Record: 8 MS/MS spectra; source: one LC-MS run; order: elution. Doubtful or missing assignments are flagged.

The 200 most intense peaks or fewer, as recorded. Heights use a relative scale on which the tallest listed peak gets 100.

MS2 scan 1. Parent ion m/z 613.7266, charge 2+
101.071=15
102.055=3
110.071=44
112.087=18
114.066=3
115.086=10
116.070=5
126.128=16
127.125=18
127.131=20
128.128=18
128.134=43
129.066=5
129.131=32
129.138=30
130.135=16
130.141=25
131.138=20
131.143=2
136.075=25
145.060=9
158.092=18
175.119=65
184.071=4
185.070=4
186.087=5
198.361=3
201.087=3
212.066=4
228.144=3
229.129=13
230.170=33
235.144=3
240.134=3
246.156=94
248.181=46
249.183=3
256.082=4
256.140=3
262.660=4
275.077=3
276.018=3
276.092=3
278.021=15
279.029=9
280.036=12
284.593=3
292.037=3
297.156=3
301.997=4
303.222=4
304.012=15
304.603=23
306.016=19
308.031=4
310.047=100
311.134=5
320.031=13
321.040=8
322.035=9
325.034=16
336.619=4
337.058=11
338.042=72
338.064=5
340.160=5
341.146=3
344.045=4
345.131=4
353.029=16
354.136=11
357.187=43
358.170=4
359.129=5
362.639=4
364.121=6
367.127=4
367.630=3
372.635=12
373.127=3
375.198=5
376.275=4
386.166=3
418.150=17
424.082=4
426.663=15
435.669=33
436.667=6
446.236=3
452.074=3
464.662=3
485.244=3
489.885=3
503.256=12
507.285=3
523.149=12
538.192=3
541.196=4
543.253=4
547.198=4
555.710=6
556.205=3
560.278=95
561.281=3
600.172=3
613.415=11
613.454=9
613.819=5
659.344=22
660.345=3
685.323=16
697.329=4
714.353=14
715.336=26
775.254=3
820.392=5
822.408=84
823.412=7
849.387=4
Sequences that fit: not identified
Observed mass: 1225.439 Da

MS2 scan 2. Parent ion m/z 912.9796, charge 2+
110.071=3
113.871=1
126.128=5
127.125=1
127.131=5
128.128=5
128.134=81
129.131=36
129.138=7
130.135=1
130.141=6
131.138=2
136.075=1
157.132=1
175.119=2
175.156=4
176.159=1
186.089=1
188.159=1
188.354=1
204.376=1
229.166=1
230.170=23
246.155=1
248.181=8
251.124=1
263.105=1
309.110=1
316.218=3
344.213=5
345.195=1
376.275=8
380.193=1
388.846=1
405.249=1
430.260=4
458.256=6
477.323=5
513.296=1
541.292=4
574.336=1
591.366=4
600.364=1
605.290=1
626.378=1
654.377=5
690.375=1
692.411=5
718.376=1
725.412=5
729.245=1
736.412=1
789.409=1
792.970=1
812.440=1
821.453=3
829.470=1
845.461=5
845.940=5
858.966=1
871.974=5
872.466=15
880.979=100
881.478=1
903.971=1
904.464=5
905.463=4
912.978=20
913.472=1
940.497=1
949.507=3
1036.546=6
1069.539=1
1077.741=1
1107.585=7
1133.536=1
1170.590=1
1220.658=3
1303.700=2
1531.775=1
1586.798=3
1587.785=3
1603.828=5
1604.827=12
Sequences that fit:
1. (+229.16)-NNM(+15.99)LASQETNTK(+229.16)	99%
Modified residues: a TMT 6/10/11-plex tag on the N-terminus, oxidation on M3 and a TMT 6/10/11-plex tag on K12 | Monoisotopic mass: 1823.9453 Da | Matched intensity: 80% | Protein's organism: Plasmodium falciparum | Observed mass: 1823.945 Da | Residues whose order the peaks leave open: none
Annotation: 880.979 = prec-CH4SO(2+), 128.134 = reporter ion, 129.131 = reporter ion, 230.170 = cleaved tag, 912.978 = prec(2+), 376.275 = y1, 1107.585 = y8, 129.138 = reporter ion, 1036.546 = y7, 130.141 = reporter ion, 458.256 = b2, 344.213 = b1, 654.377 = b4-CH4SO, 692.411 = y4, 128.128 = reporter ion, 725.412 = b5-CH4SO, 477.323 = y2, 127.131 = reporter ion, 126.128 = reporter ion, 904.464 = prec-NH3(2+), 430.260 = a2, 591.366 = y3, 541.292 = b3-CH4SO, 1220.658 = y9, 949.507 = y6, 821.453 = y5, 316.218 = a1, 131.138 = reporter ion, 1303.700 = y10-CH4SO, 127.125 = reporter ion, 130.135 = reporter ion, 812.440 = b6-CH4SO, 1069.539 = b8-CH4SO, 903.971 = prec-H2O(2+), 1170.590 = b9-CH4SO, 881.478 = prec-CH4SO(2+) iso1, 605.290 = b3, 789.409 = b5, 718.376 = b4, 574.336 = y3-NH3, 1133.536 = b8, 690.375 = a4, 913.472 = prec(2+) iso1

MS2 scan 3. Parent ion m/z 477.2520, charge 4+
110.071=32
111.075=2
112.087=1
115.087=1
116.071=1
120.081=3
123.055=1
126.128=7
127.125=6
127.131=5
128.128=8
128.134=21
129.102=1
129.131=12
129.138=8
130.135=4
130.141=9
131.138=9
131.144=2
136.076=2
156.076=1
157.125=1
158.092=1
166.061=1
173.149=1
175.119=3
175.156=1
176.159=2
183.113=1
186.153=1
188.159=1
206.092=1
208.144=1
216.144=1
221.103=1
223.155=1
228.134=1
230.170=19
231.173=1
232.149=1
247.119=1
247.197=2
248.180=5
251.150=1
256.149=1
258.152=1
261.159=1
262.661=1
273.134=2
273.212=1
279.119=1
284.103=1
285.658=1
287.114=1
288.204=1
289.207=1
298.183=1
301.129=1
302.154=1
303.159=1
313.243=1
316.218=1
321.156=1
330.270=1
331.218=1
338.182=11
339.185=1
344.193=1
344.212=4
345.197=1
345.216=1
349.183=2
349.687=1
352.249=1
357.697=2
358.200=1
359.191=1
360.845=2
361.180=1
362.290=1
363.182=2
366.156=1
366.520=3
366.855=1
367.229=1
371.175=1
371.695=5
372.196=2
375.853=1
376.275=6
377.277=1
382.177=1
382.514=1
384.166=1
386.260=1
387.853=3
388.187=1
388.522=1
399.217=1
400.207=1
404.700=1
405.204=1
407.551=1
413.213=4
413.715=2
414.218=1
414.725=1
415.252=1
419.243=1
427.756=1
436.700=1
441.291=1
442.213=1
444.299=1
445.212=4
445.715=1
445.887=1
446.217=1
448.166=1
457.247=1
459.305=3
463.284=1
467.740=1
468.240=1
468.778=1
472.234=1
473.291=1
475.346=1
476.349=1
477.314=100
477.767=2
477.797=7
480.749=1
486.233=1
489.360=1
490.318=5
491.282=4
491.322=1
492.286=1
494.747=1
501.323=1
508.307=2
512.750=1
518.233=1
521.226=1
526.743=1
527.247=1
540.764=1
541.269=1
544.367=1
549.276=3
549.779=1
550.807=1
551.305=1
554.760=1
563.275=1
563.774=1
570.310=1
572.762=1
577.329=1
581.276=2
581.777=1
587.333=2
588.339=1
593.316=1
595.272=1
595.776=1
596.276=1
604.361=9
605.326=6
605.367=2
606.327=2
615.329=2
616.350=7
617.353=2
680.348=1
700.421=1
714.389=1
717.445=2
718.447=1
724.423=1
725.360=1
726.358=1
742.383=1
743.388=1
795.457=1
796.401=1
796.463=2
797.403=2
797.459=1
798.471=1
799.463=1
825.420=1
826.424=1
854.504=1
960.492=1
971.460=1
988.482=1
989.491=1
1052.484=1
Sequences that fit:
1. (+229.16)-NFNHM(+15.99)YHINNK(+229.16)	99%
Modified residues: a TMT 6/10/11-plex tag on the N-terminus, oxidation on M5 and a TMT 6/10/11-plex tag on K11 | Monoisotopic mass: 1904.9721 Da | Matched intensity: 50% | Protein's organism: Plasmodium falciparum | Observed mass: 1904.979 Da | Residues whose order the peaks leave open: none
Annotation: 110.071 = immonium H, 128.134 = reporter ion, 230.170 = cleaved tag, 129.131 = reporter ion, 130.141 = reporter ion, 131.138 = reporter ion, 604.361 = y3, 129.138 = reporter ion, 128.128 = reporter ion, 126.128 = reporter ion, 376.275 = y1, 127.125 = reporter ion, 605.326 = b3, 127.131 = reporter ion, 490.318 = y2, 371.695 = b4(2+), 344.212 = b1, 130.135 = reporter ion, 445.212 = b5(2+), 491.282 = b2, 120.081 = immonium F, 587.333 = y3-NH3, 136.076 = immonium Y, 273.134 = internal-YH-CO, 363.182 = b4-NH3(2+), 372.196 = b4(2+) iso1, 717.445 = y4, 131.144 = reporter ion, 605.367 = y3 iso1, 111.075 = immonium H iso1, 606.327 = b3 iso1, 463.284 = a2, 231.173 = cleaved tag iso1, 301.129 = internal-YH, 825.420 = b5-CH4SO, 988.482 = b6-CH4SO, 742.383 = b4, 526.743 = b6(2+), 445.715 = b5(2+) iso1, 491.322 = y2 iso1, 436.700 = b5-NH3(2+), 473.291 = y2-NH3, 577.329 = a3, 316.218 = a1, 377.277 = y1 iso1, 223.155 = internal-HI-CO, 595.272 = b7(2+), 427.756 = y5(2+), 700.421 = y4-NH3, 251.150 = internal-HI, 527.247 = b6(2+) iso1, 492.286 = b2 iso1, 989.491 = b6-CH4SO iso1, 725.360 = b4-NH3, 448.166 = internal-HM(+15.99)Y, 718.447 = y4 iso1, 228.134 = internal-IN, 345.216 = b1 iso1, 588.339 = y3-NH3 iso1, 743.388 = b4 iso1, 595.776 = b7(2+) iso1, 854.504 = y5, 714.389 = a4, 596.276 = b7(2+) iso2, 1052.484 = b6, 726.358 = b4-NH3 iso1, 826.424 = b5-CH4SO iso1, 419.243 = y5-NH3(2+), 446.217 = b5(2+) iso2, 518.233 = b6-NH3(2+)

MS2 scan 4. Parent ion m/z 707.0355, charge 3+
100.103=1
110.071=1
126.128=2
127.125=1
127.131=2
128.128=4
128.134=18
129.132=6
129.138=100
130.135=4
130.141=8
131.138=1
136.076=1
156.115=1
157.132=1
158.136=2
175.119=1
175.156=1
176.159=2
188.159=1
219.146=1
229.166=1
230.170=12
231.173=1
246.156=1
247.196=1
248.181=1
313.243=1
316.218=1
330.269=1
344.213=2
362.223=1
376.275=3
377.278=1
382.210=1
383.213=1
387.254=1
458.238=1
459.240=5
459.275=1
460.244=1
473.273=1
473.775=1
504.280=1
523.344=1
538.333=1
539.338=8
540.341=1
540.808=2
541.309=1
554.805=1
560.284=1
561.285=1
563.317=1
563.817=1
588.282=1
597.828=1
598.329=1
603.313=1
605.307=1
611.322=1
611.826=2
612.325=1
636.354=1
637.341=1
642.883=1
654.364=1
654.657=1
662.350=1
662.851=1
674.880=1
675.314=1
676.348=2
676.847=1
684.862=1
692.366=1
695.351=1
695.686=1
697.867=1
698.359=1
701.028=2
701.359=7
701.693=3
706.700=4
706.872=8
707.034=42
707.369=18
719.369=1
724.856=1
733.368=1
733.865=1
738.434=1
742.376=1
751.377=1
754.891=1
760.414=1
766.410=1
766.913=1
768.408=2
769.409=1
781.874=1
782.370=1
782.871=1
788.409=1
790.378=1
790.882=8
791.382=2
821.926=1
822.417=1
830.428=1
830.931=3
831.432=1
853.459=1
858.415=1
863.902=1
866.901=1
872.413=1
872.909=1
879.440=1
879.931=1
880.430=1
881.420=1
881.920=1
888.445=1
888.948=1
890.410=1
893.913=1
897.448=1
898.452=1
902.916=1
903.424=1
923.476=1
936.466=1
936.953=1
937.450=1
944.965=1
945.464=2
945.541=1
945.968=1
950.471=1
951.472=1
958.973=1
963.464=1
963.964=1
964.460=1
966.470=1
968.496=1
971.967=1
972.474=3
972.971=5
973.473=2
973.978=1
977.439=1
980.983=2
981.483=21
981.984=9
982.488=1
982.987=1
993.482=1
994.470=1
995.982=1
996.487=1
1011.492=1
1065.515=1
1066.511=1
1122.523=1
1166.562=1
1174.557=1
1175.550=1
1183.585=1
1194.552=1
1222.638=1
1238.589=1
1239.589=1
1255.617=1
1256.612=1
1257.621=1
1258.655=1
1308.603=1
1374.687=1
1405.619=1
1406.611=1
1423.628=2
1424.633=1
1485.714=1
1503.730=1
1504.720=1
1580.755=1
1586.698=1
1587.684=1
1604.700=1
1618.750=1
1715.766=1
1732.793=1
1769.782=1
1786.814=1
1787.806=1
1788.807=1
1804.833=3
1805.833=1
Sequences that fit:
1. (+229.16)-NDEK(+229.16)YNENDYK(+229.16)	99%
Modified residues: a TMT 6/10/11-plex tag on the N-terminus, a TMT 6/10/11-plex tag on K4 and a TMT 6/10/11-plex tag on K11 | Monoisotopic mass: 2118.0838 Da | Matched intensity: 72% | Protein's organism: Plasmodium falciparum | Observed mass: 2118.085 Da | Residues whose order the peaks leave open: none
Annotation: 129.138 = reporter ion, 707.034 = prec(3+), 128.134 = reporter ion, 707.369 = prec(3+) iso1, 230.170 = cleaved tag, 539.338 = y2, 790.882 = b9(2+), 130.141 = reporter ion, 701.359 = prec-NH3(3+), 129.132 = reporter ion, 459.240 = b2, 130.135 = reporter ion, 128.128 = reporter ion, 376.275 = y1, 830.931 = y9(2+), 701.693 = prec-NH3(3+) iso1, 126.128 = reporter ion, 701.028 = prec-H2O(3+), 611.826 = b6(2+), 791.382 = b9(2+) iso1, 676.348 = b7(2+), 768.408 = y4, 344.213 = b1, 127.131 = reporter ion, 588.282 = b3, 473.273 = b4(2+), 733.368 = b8(2+), 560.284 = a3, 1011.492 = y6, 554.805 = b5(2+), 766.410 = y8(2+), 897.448 = y5, 654.364 = y3, 831.432 = y9(2+) iso1, 782.370 = b9-NH3(2+), 1174.557 = y7, 888.445 = y10(2+), 872.413 = b10(2+), 540.341 = y2 iso1, 612.325 = b6(2+) iso1, 136.076 = immonium Y, 131.138 = reporter ion, 733.865 = b8(2+) iso1, 822.417 = y9-NH3(2+), 821.926 = y9-H2O(2+), 676.847 = b7(2+) iso1, 879.440 = y5-H2O, 127.125 = reporter ion, 1580.755 = b9, 766.913 = y8(2+) iso1, 231.173 = cleaved tag iso1, 316.218 = a1, 994.470 = y6-NH3, 781.874 = b9-H2O(2+), 460.244 = b2 iso1, 782.871 = b9-NH3(2+) iso1, 751.377 = y4-NH3, 888.948 = y10(2+) iso1, 872.909 = b10(2+) iso1, 769.409 = y4 iso1, 993.482 = y6-H2O, 1222.638 = b6, 724.856 = b8-NH3(2+), 561.285 = a3 iso1, 377.278 = y1 iso1, 863.902 = b10-NH3(2+), 1175.550 = y7 iso1, 898.452 = y5 iso1, 945.541 = b4, 473.775 = b4(2+) iso1, 636.354 = y3-H2O, 637.341 = y3-NH3, 603.313 = b6-NH3(2+)

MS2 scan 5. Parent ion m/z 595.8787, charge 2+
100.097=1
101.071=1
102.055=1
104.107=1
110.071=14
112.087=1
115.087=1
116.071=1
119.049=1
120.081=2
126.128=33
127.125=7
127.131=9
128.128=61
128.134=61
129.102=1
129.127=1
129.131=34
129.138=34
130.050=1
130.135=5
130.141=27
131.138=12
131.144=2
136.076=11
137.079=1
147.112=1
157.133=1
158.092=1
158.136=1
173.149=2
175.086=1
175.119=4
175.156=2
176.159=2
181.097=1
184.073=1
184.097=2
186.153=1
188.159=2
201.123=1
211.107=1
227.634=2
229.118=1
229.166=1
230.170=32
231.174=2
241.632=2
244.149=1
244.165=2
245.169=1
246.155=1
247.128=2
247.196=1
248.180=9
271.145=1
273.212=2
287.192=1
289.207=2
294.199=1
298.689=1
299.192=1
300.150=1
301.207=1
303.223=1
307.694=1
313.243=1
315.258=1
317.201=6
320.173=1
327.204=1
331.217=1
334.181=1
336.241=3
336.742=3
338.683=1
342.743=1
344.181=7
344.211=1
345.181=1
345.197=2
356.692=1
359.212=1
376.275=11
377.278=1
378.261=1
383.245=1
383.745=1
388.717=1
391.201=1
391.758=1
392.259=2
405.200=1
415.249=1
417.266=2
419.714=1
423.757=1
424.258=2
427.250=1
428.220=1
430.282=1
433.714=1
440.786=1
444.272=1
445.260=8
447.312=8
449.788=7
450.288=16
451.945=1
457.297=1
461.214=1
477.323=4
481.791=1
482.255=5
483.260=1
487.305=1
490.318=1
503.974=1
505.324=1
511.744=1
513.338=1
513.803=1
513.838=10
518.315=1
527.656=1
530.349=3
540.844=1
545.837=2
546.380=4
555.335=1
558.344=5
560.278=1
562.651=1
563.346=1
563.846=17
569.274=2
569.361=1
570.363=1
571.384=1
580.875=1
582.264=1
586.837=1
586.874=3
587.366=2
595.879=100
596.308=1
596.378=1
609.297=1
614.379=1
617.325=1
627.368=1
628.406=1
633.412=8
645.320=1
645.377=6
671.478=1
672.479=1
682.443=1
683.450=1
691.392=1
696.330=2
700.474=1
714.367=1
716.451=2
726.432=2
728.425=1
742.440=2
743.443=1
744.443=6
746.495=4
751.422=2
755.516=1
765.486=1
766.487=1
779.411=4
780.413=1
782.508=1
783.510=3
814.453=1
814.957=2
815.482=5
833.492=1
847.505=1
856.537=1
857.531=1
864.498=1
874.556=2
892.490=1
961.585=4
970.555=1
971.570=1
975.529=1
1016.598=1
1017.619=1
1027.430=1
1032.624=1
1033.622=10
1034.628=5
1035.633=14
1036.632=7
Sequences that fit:
1. (+229.16)-SQLSVAK(+229.16)	90%
Modified residues: a TMT 6/10/11-plex tag on the N-terminus and a TMT 6/10/11-plex tag on K7 | Monoisotopic mass: 1189.7436 Da | Matched intensity: 65% | Protein's organism: Plasmodium falciparum | Observed mass: 1189.743 Da | Residues whose order the peaks leave open: none
Annotation: 595.879 = prec(2+), 128.128 = reporter ion, 128.134 = reporter ion, 129.138 = reporter ion, 129.131 = reporter ion, 126.128 = reporter ion, 230.170 = cleaved tag, 130.141 = reporter ion, 131.138 = reporter ion, 376.275 = y1, 127.131 = reporter ion, 445.260 = b2, 447.312 = y2, 633.412 = y4, 127.125 = reporter ion, 645.377 = b4, 317.201 = b1, 744.443 = b5, 130.135 = reporter ion, 815.482 = b6, 558.344 = b3, 746.495 = y5, 546.380 = y3, 530.349 = a3, 586.874 = prec-H2O(2+), 874.556 = y6, 289.207 = a1, 131.144 = reporter ion, 726.432 = b5-H2O, 417.266 = a2, 716.451 = a5, 231.174 = cleaved tag iso1, 587.366 = prec-NH3(2+), 427.250 = b2-H2O, 627.368 = b4-H2O, 596.378 = prec(2+) iso1, 129.127 = reporter ion, 377.278 = y1 iso1, 857.531 = y6-NH3, 856.537 = y6-H2O, 101.071 = immonium Q, 430.282 = y2-NH3

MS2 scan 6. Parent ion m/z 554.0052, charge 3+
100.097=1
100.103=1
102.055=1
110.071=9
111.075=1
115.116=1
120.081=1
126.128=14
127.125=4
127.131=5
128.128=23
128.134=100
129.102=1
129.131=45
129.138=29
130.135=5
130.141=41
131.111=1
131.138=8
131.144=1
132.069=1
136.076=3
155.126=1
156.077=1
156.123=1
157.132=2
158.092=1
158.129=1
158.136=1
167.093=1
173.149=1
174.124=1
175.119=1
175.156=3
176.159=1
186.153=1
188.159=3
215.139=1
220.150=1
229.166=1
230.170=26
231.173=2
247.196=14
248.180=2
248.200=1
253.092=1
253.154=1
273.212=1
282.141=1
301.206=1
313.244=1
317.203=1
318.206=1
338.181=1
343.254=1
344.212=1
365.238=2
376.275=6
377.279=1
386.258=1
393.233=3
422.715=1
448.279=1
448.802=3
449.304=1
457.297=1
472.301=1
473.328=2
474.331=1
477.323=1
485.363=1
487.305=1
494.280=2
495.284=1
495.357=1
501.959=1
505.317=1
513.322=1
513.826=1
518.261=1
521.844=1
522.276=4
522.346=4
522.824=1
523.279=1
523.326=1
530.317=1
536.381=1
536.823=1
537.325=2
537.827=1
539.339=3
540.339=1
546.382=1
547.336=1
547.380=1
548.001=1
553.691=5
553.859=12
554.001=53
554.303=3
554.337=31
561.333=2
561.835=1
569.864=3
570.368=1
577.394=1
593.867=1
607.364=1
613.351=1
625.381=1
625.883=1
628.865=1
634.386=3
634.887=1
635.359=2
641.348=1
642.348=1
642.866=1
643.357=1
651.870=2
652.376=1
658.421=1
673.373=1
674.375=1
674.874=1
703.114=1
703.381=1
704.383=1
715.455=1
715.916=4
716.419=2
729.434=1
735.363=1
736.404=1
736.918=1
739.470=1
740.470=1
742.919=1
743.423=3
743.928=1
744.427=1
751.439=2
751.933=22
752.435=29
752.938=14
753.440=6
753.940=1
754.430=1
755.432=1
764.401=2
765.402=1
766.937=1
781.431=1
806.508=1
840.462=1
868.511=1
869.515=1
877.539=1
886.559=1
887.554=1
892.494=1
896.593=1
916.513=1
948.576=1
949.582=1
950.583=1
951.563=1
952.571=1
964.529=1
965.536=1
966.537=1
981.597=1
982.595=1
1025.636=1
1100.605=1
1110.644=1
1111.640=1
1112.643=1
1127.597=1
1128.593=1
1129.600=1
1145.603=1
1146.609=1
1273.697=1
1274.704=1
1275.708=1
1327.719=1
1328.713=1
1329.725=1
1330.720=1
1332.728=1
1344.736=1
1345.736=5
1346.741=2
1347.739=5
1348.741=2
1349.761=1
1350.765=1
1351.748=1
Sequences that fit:
1. (+229.16)-YEIEK(+229.16)YK(+229.16)	90%
Modified residues: a TMT 6/10/11-plex tag on the N-terminus, a TMT 6/10/11-plex tag on K5 and a TMT 6/10/11-plex tag on K7 | Monoisotopic mass: 1658.9852 Da | Matched intensity: 65% | Protein's organism: Plasmodium falciparum | Observed mass: 1658.994 Da | Residues whose order the peaks leave open: none
Annotation: 128.134 = reporter ion, 554.001 = prec(3+), 129.131 = reporter ion, 130.141 = reporter ion, 554.337 = prec(3+) iso1, 129.138 = reporter ion, 230.170 = cleaved tag, 128.128 = reporter ion, 126.128 = reporter ion, 131.138 = reporter ion, 376.275 = y1, 130.135 = reporter ion, 127.131 = reporter ion, 522.276 = b2, 127.125 = reporter ion, 569.864 = y5(2+), 634.386 = y6(2+), 448.802 = y3(2+), 539.339 = y2, 393.233 = b1, 136.076 = immonium Y, 764.401 = b4, 561.333 = b5(2+), 231.173 = cleaved tag iso1, 494.280 = a2, 635.359 = b3, 365.238 = a1, 513.322 = y4(2+), 634.887 = y6(2+) iso1, 625.381 = y6-H2O(2+), 131.144 = reporter ion, 642.866 = b6(2+), 377.279 = y1 iso1, 570.368 = y5(2+) iso1, 449.304 = y3(2+) iso1, 548.001 = prec-H2O(3+), 1025.636 = y4, 607.364 = a3, 896.593 = y3, 523.279 = b2 iso1, 540.339 = y2 iso1, 765.402 = b4 iso1, 102.055 = immonium E, 736.404 = a4, 561.835 = b5(2+) iso1, 625.883 = y6-H2O(2+) iso1, 513.826 = y4(2+) iso1, 495.284 = a2 iso1

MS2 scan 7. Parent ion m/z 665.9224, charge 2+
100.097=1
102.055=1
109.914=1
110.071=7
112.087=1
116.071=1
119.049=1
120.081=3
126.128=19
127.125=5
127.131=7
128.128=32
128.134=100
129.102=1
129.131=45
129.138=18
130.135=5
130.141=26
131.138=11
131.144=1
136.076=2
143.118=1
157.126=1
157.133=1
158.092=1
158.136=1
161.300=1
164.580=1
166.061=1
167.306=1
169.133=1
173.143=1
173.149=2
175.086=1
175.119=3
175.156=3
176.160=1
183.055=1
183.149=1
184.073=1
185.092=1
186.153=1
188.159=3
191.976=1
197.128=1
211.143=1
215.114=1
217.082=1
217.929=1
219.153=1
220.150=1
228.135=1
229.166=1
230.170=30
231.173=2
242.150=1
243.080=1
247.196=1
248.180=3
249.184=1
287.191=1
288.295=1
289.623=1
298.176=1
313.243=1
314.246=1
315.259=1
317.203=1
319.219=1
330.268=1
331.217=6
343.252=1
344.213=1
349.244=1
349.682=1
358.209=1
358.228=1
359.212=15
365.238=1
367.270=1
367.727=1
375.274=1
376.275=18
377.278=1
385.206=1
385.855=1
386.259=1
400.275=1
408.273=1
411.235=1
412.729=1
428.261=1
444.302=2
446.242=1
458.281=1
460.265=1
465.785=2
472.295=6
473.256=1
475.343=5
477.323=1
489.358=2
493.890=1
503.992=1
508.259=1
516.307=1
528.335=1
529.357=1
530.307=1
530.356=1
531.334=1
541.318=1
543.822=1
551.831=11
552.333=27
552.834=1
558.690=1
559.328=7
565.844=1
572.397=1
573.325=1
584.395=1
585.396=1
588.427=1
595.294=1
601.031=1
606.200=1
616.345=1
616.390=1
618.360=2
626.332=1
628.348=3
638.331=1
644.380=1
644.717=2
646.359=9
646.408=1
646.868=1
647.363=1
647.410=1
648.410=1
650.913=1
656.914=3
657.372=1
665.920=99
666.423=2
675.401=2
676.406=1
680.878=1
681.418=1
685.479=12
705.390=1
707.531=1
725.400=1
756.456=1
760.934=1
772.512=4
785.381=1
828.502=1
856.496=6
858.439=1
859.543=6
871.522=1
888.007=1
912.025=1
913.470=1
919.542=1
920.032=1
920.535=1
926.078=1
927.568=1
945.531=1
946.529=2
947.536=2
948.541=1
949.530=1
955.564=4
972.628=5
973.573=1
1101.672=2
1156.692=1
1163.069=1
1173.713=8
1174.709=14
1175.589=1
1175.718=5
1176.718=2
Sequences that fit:
1. (+229.16)-ELSSPLVK(+229.16)	95%
Modified residues: a TMT 6/10/11-plex tag on the N-terminus and a TMT 6/10/11-plex tag on K8 | Monoisotopic mass: 1329.8273 Da | Matched intensity: 77% | Protein's organism: Plasmodium falciparum | Observed mass: 1329.830 Da | Residues whose order the peaks leave open: none
Annotation: 128.134 = reporter ion, 665.920 = prec(2+), 129.131 = reporter ion, 128.128 = reporter ion, 230.170 = cleaved tag, 130.141 = reporter ion, 126.128 = reporter ion, 376.275 = y1, 129.138 = reporter ion, 359.212 = b1, 685.479 = y4, 131.138 = reporter ion, 646.359 = b4, 559.328 = b3, 127.131 = reporter ion, 856.496 = b6, 859.543 = y6, 472.295 = b2, 331.217 = a1, 475.343 = y2, 972.628 = y7, 130.135 = reporter ion, 127.125 = reporter ion, 772.512 = y5, 955.564 = b7, 656.914 = prec-H2O(2+), 628.348 = b4-H2O, 444.302 = a2, 666.423 = prec(2+) iso1, 231.173 = cleaved tag iso1, 828.502 = a6, 927.568 = a7, 377.278 = y1 iso1, 131.144 = reporter ion, 588.427 = y3, 725.400 = b5-H2O, 531.334 = a3, 541.318 = b3-H2O, 298.176 = internal-SPL, 211.143 = internal-PL, 185.092 = internal-SP, 385.206 = internal-LSSP, 647.363 = b4 iso1, 183.149 = internal-PL-CO, 102.055 = immonium E

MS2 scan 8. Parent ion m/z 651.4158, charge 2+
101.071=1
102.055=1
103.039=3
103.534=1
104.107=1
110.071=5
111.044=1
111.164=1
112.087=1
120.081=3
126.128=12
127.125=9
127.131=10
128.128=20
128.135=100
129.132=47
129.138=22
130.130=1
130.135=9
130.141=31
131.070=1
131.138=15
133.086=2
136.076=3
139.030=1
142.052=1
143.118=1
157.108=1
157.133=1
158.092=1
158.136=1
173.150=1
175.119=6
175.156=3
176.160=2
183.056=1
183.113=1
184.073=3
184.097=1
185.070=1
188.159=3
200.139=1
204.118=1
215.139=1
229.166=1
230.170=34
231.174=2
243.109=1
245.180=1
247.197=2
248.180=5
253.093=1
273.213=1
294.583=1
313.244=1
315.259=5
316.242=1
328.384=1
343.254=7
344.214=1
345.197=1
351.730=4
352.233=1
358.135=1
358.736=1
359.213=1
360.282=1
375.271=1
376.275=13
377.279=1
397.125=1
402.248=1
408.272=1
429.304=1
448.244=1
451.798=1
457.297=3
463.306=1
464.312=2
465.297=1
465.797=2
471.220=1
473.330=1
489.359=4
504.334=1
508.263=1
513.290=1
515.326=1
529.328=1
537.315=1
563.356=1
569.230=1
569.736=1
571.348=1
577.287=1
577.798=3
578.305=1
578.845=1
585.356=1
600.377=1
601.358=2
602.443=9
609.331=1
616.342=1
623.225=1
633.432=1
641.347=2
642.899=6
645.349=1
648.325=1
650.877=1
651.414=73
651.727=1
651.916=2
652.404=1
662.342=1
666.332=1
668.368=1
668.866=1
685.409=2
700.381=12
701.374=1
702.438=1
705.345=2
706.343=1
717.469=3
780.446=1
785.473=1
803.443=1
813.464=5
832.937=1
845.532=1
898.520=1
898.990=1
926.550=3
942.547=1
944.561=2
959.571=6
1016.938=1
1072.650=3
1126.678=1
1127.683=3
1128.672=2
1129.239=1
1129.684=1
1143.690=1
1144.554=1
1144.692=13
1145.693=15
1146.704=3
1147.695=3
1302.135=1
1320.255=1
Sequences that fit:
1. (+229.16)-LNQDLLK(+229.16)	30%
2. (+229.16)-INQDIIK(+229.16)	30%
3. (+229.16)-INQDILK(+229.16)	30%
Observed mass: 1300.817 Da
Annotation for the first candidate: 128.135 = reporter ion, 651.414 = prec(2+), 129.132 = reporter ion, 230.170 = cleaved tag, 130.141 = reporter ion, 129.138 = reporter ion, 128.128 = reporter ion, 131.138 = reporter ion, 376.275 = y1, 126.128 = reporter ion, 700.381 = b4, 127.131 = reporter ion, 602.443 = y3, 127.125 = reporter ion, 130.135 = reporter ion, 343.254 = b1, 642.899 = prec-NH3(2+), 959.571 = y6, 813.464 = b5, 315.259 = a1, 489.359 = y2, 457.297 = b2, 717.469 = y4, 926.550 = b6, 651.916 = prec(2+) iso1, 231.174 = cleaved tag iso1, 942.547 = y6-NH3, 845.532 = y5, 101.071 = immonium Q, 377.279 = y1 iso1, 471.220 = internal-NQDL, 130.130 = reporter ion, 358.135 = internal-NQD, 585.356 = b3, 785.473 = a5, 429.304 = a2

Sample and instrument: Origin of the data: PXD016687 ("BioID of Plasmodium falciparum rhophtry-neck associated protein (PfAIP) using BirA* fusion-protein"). Sample from Plasmodium falciparum. Schizont-stage infected erythrocytes purified, lysed; streptavidin pull-down of biotinylated proteins, on-bead trypsin digestion, TMT6plex labelling and pooling; nanoLC C18 (HSS T3), Q Exactive Plus, positive DDA. The peptides result from digestion with trypsin.